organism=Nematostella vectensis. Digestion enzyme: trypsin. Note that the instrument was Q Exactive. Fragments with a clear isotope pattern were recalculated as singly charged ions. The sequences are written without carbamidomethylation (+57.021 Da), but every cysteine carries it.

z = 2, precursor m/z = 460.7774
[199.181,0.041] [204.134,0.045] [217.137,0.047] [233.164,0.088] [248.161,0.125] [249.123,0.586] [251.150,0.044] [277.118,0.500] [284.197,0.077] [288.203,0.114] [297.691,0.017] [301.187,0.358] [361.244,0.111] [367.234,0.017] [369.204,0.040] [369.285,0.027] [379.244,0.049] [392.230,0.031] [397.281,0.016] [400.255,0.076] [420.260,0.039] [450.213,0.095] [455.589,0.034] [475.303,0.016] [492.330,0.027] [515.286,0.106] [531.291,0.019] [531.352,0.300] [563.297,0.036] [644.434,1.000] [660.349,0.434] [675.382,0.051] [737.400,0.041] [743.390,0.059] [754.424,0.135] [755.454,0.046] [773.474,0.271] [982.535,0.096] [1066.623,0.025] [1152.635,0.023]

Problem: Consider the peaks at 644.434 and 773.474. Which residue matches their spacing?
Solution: Measured gap 129.040 versus residue mass 129.043: a match to glutamate (E).

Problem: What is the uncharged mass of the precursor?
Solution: Evaluating 2 × (m/z − 1.00728) gives 919.540 Da.

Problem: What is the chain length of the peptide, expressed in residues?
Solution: Length: 8 residues.

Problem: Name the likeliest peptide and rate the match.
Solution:
  FEIAVITK (prob. 98%)

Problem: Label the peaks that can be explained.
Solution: y2 = 248.161, a2 = 249.123, b2 = 277.118, int. IAV = 284.197, y3 = 361.244, int. IAVI = 397.281, y5 = 531.352, y6 = 644.434, y7 = 773.474

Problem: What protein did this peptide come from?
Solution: Proteasome subunit beta (NEMVEDRAFT_v1g167347, A7S7D6), residues 230 to 237.

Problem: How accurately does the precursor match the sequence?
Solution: We calculate m/z 460.7762, so the error is +2.6 ppm.

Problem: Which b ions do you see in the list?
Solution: b2.